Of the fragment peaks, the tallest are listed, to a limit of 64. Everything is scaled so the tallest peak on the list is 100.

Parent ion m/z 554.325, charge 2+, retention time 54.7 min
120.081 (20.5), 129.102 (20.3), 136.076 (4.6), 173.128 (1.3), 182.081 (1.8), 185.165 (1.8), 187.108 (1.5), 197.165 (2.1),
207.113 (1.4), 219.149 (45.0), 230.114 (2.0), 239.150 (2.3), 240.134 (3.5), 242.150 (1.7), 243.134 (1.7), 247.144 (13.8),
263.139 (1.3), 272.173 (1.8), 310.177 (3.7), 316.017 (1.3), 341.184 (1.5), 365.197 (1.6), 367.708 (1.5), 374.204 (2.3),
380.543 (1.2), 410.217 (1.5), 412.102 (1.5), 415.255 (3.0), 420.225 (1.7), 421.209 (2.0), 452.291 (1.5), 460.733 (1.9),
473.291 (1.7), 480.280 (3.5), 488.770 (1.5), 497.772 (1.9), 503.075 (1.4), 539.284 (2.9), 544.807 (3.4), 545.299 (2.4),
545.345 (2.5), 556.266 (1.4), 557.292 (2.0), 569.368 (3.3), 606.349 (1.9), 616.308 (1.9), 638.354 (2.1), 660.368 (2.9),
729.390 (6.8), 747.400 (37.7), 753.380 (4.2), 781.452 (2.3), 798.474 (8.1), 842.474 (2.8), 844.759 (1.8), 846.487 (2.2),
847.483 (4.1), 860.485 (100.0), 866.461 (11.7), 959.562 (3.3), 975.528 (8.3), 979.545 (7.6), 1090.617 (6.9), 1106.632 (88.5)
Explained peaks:
y1 +Y: 182.081
y2 +K: 310.177
y4 +TQ: 539.284
y5 +V: 638.354
y6 +D: 753.380
y7 +L: 866.461
y8 +L: 979.545
b5: 569.368
b7 +TQ: 798.474
y3-H2O: 420.225
y3-NH3: 421.209
b4-H2O: 452.291
b7-NH3: 781.452
Imm-Y: 136.076
Putative peptide: KLLDVTQKY
Match probability: 0.90
Not ruled out: none close
Chemical formula: C51H86N12O15
Calculated mass: 1106.6336 Da
Bonds covered: 7 of 8
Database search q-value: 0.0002
Protein: Uveal autoantigen with coiled-coil domains and ankyrin repeats (UACA, Q9BZF9)
Protein positions: 767-775
Protein's organism: Homo sapiens
Precursor neutral mass: 1106.635 Da
Residues the ladder does not order: T6-Q7
Probable co-eluting peptide: FVISDRKEL, 2+, precursor 553.81. Ions: b2 247.144, y4 545.345, y5 660.368, y6 747.400, b7 846.487, y7 860.485, b8 975.528

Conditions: The sample is from Homo sapiens. Conditions of this sample: material: primary tumor tissue (colon); clinical group: colorectal adenocarcinoma; extract: HLA class I peptides (W6/32 immunoprecipitation). These peptides were analyzed without prior protease digestion. MS/MS acquired on Orbitrap Ascend.